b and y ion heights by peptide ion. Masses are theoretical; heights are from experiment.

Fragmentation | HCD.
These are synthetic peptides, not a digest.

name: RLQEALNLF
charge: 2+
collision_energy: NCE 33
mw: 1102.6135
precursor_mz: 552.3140
data:
  166.086: 25  # y(1)
  264.150: 3  # b(4) 2+
  270.192: 2  # b(2)
  279.170: 11  # y(2)
  299.669: 8  # b(5) 2+
  398.251: 4  # b(3)
  469.775: 12  # b(8) 2+
  527.294: 16  # b(4)
  598.331: 38  # b(5)
  711.415: 33  # b(6)
  825.458: 100  # b(7)
  938.542: 15  # b(8)

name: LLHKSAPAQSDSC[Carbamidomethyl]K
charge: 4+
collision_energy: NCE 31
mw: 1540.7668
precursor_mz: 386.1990
data:
  147.113: 31  # y(1)
  227.175: 12  # b(2)
  249.822: 3  # b(7) 3+
  298.621: 2  # y(5) 2+
  307.143: 48  # y(2)
  325.703: 34  # b(6) 2+
  364.234: 21  # b(3)
  374.229: 37  # b(7) 2+
  394.175: 100  # y(3)
  409.748: 38  # b(8) 2+
  492.329: 3  # b(4)
  509.202: 50  # y(4)
  596.234: 80  # y(5)
  650.398: 20  # b(6)
  724.293: 3  # y(6)

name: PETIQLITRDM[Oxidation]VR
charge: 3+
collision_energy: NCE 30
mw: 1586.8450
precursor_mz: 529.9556
data:
  175.119: 9  # y(1)
  227.103: 26  # b(2)
  328.150: 8  # b(3)
  421.223: 3  # y(3)
  453.745: 1  # y(7) 2+
  510.287: 6  # y(8) 2+
  569.293: 1  # b(5)
  574.316: 16  # y(9) 2+
  630.858: 15  # y(10) 2+
  681.382: 100  # y(11) 2+
  682.377: 9  # b(6)
  745.903: 61  # y(12) 2+